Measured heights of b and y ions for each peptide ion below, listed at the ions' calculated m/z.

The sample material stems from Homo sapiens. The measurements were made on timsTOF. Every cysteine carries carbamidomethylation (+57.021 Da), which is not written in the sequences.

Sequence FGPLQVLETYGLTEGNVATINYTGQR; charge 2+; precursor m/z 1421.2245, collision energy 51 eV
(851.437 100) = y7
(1422.697 98) = y13
(624.310 86) = y5
(1122.590 76) = y10
(755.445 72) = b7
(738.353 63) = y6
(1148.599 61) = b10
(1236.633 45) = y11
(1318.704 36) = b12
(884.488 32) = b8
(1205.620 28) = b11

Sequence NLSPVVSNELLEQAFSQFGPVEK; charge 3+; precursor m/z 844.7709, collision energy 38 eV
(891.457 100) = y8
(529.298 75) = y5
(619.314 75) = y11++
(683.836 68) = y12++
(610.356 65) = b6
(555.285 65) = y10++
(402.716 64) = y7++
(1109.573 62) = y20++
(519.766 60) = y9++
(1038.526 58) = y9
(1153.089 55) = y21++
(472.277 52) = y4
(1237.621 51) = y11
(676.366 50) = y6
(1053.557 50) = b10
(228.134 49) = b2
(315.166 48) = b3
(412.219 44) = b4
(804.425 44) = y7
(961.978 40) = y17++
(511.287 39) = b5
(1166.642 37) = b11
(1366.664 33) = y12
(697.388 31) = b7
(811.431 30) = b8
(276.155 25) = y2
(1423.743 25) = b13
(940.473 24) = b9
(1295.684 24) = b12
(1494.780 21) = b14
(1109.563 20) = y10
(740.378 17) = y13++

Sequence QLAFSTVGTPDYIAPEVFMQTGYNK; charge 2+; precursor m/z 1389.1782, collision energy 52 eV
(481.241 100) = y4
(710.347 84) = y6
(747.404 80) = b7
(841.387 71) = y7
(547.287 55) = b5
(1464.737 55) = b14
(988.456 51) = y8
(905.473 47) = b9
(1313.620 47) = y11
(1384.657 46) = y12
(804.425 45) = b8
(582.288 43) = y5
(1117.552 40) = b11
(648.335 37) = b6
(1393.700 31) = b13

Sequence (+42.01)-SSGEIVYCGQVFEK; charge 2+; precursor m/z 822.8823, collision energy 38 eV
(423.224 100) = y3
(516.230 93) = b5
(778.362 87) = b7
(403.146 72) = b4
(867.403 67) = y7
(707.372 63) = y6
(1030.466 59) = y8
(274.103 56) = b3
(276.155 55) = y2
(650.351 48) = y5
(1129.535 39) = y9
(938.392 36) = b8
(1242.619 32) = y10
(1222.541 30) = b11
(995.414 29) = b9
(615.298 22) = b6

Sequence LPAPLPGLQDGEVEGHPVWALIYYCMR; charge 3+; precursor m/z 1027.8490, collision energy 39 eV
(1247.088 100) = y21++
(736.365 95) = y11++
(997.013 50) = b19++
(805.912 47) = b16++
(282.181 47) = b3
(1040.493 47) = y17++
(1295.615 46) = y22++
(903.973 42) = b18++
(492.318 37) = b5
(792.317 32) = y5
(629.253 32) = y4
(306.159 28) = y2
(1059.583 28) = b11
(1227.147 28) = b23++
(1471.723 25) = y11
(759.476 24) = b8
(887.535 24) = b9
(833.405 23) = y13++
(1032.531 23) = b20++
(905.401 22) = y6
(1089.522 22) = y8
(1188.626 22) = b12
(1145.615 18) = b22++
(1610.817 16) = b16
(1002.562 15) = b10